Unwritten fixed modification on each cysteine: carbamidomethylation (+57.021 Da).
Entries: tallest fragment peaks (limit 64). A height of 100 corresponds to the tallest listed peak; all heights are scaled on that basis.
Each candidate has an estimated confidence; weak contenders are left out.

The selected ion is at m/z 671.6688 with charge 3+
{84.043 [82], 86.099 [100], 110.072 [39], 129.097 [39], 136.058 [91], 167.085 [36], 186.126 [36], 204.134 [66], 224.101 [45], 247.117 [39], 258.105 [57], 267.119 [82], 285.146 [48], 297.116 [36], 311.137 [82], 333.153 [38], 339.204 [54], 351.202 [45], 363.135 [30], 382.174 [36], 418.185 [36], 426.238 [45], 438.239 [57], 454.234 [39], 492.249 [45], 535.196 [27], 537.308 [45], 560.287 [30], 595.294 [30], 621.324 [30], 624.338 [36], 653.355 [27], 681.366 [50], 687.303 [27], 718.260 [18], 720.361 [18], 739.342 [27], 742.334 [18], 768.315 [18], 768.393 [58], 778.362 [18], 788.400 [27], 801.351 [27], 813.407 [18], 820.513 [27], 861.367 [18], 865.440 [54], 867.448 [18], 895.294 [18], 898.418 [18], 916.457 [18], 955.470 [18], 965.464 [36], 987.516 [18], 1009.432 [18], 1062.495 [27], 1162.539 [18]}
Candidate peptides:
1) SGSTPLGASTSTTPSGSVSFGK	0.90
PTMs: none; Formula: C84H137N23O34; Monoisotopic mass: 2011.9698 Da; Intensity explained: 33%; Residues whose order the peaks leave open: S1-T4, P5-T13, G21-K22
Annotated peaks: y2 (204.134), y3 (351.202), y4 (438.239), y5 (537.308), y6 (624.338), y7 (681.366), y8 (768.393), y9 (865.440), b4 (333.153), y2-18 (186.126), b8-18 (653.355), internal PLGA (339.204), internal PLGAS (426.238), immonium L/I (86.099)

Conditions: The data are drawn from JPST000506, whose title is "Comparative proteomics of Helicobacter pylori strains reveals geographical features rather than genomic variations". Sample details: organism: Helicobacter pylori. Proteins were subjected to digestion with trypsin.